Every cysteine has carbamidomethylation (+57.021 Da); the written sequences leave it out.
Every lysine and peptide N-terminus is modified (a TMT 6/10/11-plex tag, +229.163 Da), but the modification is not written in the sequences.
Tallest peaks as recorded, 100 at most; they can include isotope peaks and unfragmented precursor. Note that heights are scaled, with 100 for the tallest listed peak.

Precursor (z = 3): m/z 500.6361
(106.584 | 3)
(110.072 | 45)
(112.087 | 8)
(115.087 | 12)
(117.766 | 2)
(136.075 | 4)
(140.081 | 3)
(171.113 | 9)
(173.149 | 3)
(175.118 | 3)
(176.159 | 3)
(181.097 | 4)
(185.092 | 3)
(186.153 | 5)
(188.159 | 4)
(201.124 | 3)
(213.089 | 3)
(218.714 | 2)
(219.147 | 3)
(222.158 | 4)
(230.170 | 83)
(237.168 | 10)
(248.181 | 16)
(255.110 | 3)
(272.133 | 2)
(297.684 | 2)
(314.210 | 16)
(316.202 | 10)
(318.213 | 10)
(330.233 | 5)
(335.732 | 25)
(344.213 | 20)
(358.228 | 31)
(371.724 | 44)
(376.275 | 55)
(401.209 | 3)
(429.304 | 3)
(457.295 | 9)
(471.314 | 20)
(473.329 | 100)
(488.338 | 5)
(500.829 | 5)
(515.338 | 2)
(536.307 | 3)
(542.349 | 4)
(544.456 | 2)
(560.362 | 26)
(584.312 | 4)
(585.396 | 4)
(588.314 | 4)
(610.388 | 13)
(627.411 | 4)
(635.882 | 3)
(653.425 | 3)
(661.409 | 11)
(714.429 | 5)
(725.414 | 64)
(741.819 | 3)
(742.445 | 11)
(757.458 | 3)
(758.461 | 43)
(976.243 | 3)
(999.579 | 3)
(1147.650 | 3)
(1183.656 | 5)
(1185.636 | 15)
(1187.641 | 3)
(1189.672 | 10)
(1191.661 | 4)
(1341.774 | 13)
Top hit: QLRDPTSPK (very high)
Mass error: -0.6 ppm
Matched intensity: 63%
Bonds covered: 8 of 8
From protein: eIF-2-alpha kinase GCN2 (EIF2AK4, Q9P2K8)
Residues: 953-961
Organism: Homo sapiens
Measured neutral mass: 1498.886 Da
Stretches of unproven order: none
Fragment matches: 376.275: y1 | 473.329: y2 | 237.168: y2^2+ | 560.362: y3 | 661.409: y4 | 758.461: y5 | 358.228: b1 | 471.314: b2 | 627.411: b3 | 314.210: b3^2+ | 742.445: b4 | 371.724: b4^2+ | 542.349: y3-H2O | 610.388: b3-NH3 | 725.414: b4-NH3 | 330.233: a1 | 185.092: internal SP | 213.089: internal DP | 272.133: internal RD | 112.087: imm. R-NH3 | 230.170: whole tag

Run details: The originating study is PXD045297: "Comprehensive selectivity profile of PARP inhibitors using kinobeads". Taxonomy: Homo sapiens. Conditions of this sample: material: lysate mix of HEK293, K-562, HepG2 cells and placenta; method: kinobeads pull-down, TMT labelled. The protease here was trypsin.